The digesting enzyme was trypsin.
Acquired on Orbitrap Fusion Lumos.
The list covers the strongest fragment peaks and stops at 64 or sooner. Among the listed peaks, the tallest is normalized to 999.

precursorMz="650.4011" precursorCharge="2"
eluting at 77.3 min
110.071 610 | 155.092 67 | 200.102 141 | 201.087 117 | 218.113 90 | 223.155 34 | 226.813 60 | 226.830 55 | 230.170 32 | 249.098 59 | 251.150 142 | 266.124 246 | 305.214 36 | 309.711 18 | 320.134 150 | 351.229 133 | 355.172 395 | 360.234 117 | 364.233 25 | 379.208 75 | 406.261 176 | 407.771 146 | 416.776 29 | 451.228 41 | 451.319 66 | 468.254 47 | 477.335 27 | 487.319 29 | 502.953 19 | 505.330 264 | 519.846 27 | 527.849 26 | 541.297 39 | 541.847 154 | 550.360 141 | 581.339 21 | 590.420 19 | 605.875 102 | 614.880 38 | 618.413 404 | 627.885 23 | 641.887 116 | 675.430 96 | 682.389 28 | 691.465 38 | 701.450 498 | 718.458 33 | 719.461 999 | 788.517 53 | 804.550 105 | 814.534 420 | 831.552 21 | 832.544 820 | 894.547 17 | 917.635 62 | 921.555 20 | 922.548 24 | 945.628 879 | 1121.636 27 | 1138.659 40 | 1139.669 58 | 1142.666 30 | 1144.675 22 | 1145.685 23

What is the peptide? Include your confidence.
[TMTpro]-TVLTILHQA
How sure: high
Alternative assignments: none close

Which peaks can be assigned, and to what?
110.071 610 [immonium H] | 155.092 67 [unassigned] | 200.102 141 [y2-H2O] | 201.087 117 [y2-NH3] | 218.113 90 [y2] | 223.155 34 [internal LH-CO] | 226.813 60 [unassigned] | 226.830 55 [unassigned] | 230.170 32 [unassigned] | 249.098 59 [unassigned] | 251.150 142 [internal LH] | 266.124 246 [internal HQ] | 305.214 36 [whole tag] | 309.711 18 [unassigned] | 320.134 150 [unassigned] | 351.229 133 [unassigned] | 355.172 395 [y3] | 360.234 117 [unassigned] | 364.233 25 [internal ILH] | 379.208 75 [internal LHQ] | 406.261 176 [b1] | 407.771 146 [unassigned] | 416.776 29 [unassigned] | 451.228 41 [y4-NH3] | 451.319 66 [unassigned] | 468.254 47 [y4] | 477.335 27 [a2] | 487.319 29 [b2-H2O] | 502.953 19 [unassigned] | 505.330 264 [b2] | 519.846 27 [unassigned] | 527.849 26 [unassigned] | 541.297 39 [unassigned] | 541.847 154 [b7^2] | 550.360 141 [unassigned] | 581.339 21 [y5] | 590.420 19 [a3] | 605.875 102 [b8^2] | 614.880 38 [unassigned] | 618.413 404 [b3] | 627.885 23 [unassigned] | 641.887 116 [precursor-NH3^2] | 675.430 96 [unassigned] | 682.389 28 [y6] | 691.465 38 [a4] | 701.450 498 [b4-H2O] | 718.458 33 [unassigned] | 719.461 999 [b4] | 788.517 53 [unassigned] | 804.550 105 [a5] | 814.534 420 [b5-H2O] | 831.552 21 [unassigned] | 832.544 820 [b5] | 894.547 17 [y8] | 917.635 62 [a6] | 921.555 20 [unassigned] | 922.548 24 [unassigned] | 945.628 879 [b6] | 1121.636 27 [unassigned] | 1138.659 40 [unassigned] | 1139.669 58 [unassigned] | 1142.666 30 [unassigned] | 1144.675 22 [unassigned] | 1145.685 23 [unassigned]

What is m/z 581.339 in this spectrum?
m/z 581.339 is due to y5, that is, the last 5 residues (ILHQA), charge 1+.

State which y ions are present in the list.
y2, y3, y4, y5, y6 and y8.

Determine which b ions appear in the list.
b1, b2, b3, b4, b5, b6, b7 and b8.